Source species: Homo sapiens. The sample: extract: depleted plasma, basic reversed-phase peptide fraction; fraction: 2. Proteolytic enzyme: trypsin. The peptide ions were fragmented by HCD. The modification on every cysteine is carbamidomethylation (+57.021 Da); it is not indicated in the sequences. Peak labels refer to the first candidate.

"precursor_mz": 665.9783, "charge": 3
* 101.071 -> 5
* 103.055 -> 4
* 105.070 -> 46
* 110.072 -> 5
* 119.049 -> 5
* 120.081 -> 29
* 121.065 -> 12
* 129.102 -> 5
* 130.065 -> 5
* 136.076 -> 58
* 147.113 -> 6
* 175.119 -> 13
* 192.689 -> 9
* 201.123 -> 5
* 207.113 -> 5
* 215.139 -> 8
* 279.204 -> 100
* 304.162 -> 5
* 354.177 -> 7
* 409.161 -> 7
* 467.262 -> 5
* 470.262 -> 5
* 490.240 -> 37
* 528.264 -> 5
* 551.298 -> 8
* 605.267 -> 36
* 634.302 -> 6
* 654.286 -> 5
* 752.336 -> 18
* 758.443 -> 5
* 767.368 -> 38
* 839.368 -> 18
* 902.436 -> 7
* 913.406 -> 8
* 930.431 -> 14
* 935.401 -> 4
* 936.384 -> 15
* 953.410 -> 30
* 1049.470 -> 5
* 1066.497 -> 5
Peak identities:
- y1 +R, 175.119
- y2 +E, 304.162
- y3 +W, 490.240
- y4 +N(+0.98), 605.267
- y5 +F, 752.336
- y6 +S, 839.368
- y7 +N, 953.410
- y8 +L, 1066.497
- b4, 467.262
- b7 +AND, 767.368
- b8 +Y, 930.431
- y7-H2O, 935.401
- y7-NH3, 936.384
- y8-NH3, 1049.470
- b8-NH3, 913.406
- a8, 902.436
- int PQQ, 354.177
- int PQQAND, 654.286
- Q immonium, 101.071
- F immonium, 120.081
- Y immonium, 136.076
Proposed sequence: LPQQANDYLNSFN(+0.98)WER
Confidence: 99%
PTMs: deamidation on N13
Elemental formula: C89H126N24O29
Calculated monoisotopic mass: 1994.9123 Da
Precursor mass error: +0.4 ppm
Protein match: Apolipoprotein B-100 (APOB, P04114)
Residues: 2118-2133
Protein's organism: Homo sapiens
Order not fixed by the main ion series: L1-Q4, A5-D7